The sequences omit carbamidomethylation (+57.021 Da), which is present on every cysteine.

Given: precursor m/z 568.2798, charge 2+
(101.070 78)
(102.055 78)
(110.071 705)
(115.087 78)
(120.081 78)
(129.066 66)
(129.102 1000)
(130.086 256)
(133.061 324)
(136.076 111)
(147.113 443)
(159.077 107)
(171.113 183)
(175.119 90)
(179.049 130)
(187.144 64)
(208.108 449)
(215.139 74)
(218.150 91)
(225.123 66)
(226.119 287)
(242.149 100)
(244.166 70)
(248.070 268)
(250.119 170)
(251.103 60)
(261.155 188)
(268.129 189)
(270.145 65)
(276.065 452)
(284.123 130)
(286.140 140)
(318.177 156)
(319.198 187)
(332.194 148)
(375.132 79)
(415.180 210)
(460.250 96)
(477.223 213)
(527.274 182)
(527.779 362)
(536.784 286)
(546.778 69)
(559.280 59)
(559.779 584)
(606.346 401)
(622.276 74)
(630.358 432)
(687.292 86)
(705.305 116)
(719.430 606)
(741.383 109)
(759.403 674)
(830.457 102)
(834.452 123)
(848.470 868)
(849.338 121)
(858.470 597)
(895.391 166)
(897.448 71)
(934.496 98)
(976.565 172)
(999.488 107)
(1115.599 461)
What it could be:
- HTM(+15.99)TFALGNK (prob. 0.99)
Modified residues: oxidation on M3 | Chemical formula: C49H78N14O15S | Precursor error: -3.6 ppm | Explained intensity: 22% | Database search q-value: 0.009 | Source protein: Succinate dehydrogenase [ubiquinone] flavoprotein subunit, mitochondrial (SdhAL, Q8SX97) | Organism: Drosophila melanogaster | Observed mass: 1134.545 Da | Residues whose order the peaks leave open: H1-T2, M3-A6
Peak identities:
ion	m/z
immonium H	110.071
immonium F	120.081
y1-H2O	129.102
y1-NH3	130.086
y1	147.113
y2	261.155
y3	318.177
prec-H2O++	559.280
b6-H2O	687.292
b6	705.305
y8	897.448
y9-CH4SO	934.496

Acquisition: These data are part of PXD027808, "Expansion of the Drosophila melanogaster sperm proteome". Sample origin: Drosophila melanogaster. Sample conditions: strain: w1118; material: sperm from seminal vesicles; time: 7 days old; medium: cornmeal medium. Cleavage enzyme: trypsin. Acquisition instrument: Q Exactive.